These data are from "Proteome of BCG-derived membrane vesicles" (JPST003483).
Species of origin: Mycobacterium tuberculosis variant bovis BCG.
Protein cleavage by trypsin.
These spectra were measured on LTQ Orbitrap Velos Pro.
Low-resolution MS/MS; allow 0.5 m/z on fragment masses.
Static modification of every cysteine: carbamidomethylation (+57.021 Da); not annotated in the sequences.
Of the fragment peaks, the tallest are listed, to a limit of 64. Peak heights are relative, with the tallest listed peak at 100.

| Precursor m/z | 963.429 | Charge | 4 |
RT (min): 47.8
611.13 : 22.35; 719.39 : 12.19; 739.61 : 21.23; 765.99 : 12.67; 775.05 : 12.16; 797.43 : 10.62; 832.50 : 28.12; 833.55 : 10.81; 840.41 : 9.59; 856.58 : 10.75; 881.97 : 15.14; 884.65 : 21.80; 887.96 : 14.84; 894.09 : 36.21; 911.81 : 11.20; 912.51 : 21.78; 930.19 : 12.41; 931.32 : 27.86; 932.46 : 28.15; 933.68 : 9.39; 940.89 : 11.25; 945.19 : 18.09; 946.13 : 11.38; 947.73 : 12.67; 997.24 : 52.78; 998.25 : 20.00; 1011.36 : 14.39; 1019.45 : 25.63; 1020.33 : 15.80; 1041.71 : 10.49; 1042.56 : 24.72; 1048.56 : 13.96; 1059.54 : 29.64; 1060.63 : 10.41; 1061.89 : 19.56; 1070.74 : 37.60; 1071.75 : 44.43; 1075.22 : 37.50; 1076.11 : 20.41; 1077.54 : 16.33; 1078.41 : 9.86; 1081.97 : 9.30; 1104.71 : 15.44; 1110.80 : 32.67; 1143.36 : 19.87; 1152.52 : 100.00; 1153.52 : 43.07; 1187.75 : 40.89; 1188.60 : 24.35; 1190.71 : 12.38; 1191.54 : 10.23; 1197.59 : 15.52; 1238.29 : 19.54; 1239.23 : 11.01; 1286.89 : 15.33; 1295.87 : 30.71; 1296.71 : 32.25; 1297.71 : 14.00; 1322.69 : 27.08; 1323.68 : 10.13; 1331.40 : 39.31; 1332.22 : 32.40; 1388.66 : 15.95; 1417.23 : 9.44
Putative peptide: KAENYLISTGIADTAYFGAEAEFYIFDSVSFDSR with an iron(III) ion in place of three protons (+52.911 Da) (unlocalised) [40%]; alternatively anything else [60%]
Observed mass: 3849.687 Da
Fragment matches: 611.13 = y5; 719.39 = b6; 739.61 = b14(2+); 775.05 = b15(2+); 797.43 = y7; 832.50 = b7; 833.55 = b7 isotope; 856.58 = b16(2+); 912.51 = y8; 930.19 = b17(2+); 997.24 = y17(2+); 1059.54 = y9; 1060.63 = y9 isotope; 1070.74 = y18(2+); 1077.54 = b10; 1078.41 = b10 isotope; 1187.75 = y20(2+); 1190.71 = b11; 1191.54 = b11 isotope; 1238.29 = y21(2+); 1295.87 = y22(2+); 1331.40 = y23(2+)